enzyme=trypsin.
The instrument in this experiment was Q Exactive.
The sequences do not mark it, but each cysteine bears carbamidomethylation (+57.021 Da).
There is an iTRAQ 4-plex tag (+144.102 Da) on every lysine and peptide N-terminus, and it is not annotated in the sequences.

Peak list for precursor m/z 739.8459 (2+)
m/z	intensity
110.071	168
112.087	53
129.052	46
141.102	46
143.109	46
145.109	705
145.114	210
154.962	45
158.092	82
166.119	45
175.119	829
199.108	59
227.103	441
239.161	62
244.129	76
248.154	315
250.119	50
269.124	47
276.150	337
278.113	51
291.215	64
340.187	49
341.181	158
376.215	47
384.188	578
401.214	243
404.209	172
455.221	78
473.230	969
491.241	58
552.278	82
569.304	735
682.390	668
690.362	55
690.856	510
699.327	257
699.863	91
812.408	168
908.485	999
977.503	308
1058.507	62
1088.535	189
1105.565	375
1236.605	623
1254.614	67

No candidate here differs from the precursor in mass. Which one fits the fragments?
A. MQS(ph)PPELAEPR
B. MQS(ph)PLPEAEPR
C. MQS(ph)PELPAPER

C, MQS(ph)PELPAPER. How many b and y ions does each candidate match? 5 for A, 5 for B and 7 for C.

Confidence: 99%
Marked peaks: immonium R-NH3 112.09, tag ion 145.11, y1-NH3 158.09, y1 175.12, int PE-CO 199.11, int PE 227.10, a1 248.15, b1 276.15, int PEL 340.19, a2 376.22, y3-NH3 384.19, y3 401.21, b2 404.21, y4-NH3 455.22, b3-H3PO4 473.23, y5-NH3 552.28, y5 569.30, y6 682.39, prec-H3PO4²⁺ 690.86, b5-H3PO4 699.33, b6-H3PO4 812.41, y8 908.49, y9-H3PO4 977.50, y10-H3PO4 1105.57